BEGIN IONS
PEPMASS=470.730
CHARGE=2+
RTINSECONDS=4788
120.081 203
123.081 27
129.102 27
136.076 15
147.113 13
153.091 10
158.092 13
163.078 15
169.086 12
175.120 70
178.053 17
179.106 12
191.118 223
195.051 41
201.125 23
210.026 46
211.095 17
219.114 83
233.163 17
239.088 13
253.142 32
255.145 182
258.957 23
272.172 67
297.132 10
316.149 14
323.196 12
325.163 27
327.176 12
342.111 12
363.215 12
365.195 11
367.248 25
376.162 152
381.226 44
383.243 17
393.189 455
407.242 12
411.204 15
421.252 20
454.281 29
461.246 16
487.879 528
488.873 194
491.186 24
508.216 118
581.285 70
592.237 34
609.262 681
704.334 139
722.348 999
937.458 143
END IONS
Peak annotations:
mz,ion
175.12,y1
393.19,y2
508.22,y3
609.26,y4
722.35,y5
219.11,b2
158.09,y1-NH3
376.16,y2-NH3
491.19,y3-NH3
592.24,y4-NH3
704.33,y5-H2O
191.12,a2
120.08,Imm-F
Likeliest peptide: AFLTDW[Dioxidation]R [0.90]
PTMs: dioxidation on W6; Chemical formula: C43H61N11O13; Monoisotopic mass: 939.4450 Da; Share of listed intensity explained: 64%; Bond coverage: 5 of 6; Protein: Uncharacterized protein (CHLRE_16g685400v5, A8ISA5); Protein's organism: Chlamydomonas reinhardtii; Order not shown by the fragments: A1-F2

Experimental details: The sample comes from Chlamydomonas reinhardtii. Lipid droplets were isolated from nitrogen-starved Chlamydomonas reinhardtii wild type and two abhd1 insertional knockout mutants. Label-free proteomics compares the LD protein composition between the mutants and wild type, with three replicates each. Sample details: material: isolated lipid droplets; treatment: nitrogen starvation; genotype: wild type. The proteins had been digested by trypsin. Spectra were acquired on Q Exactive HF.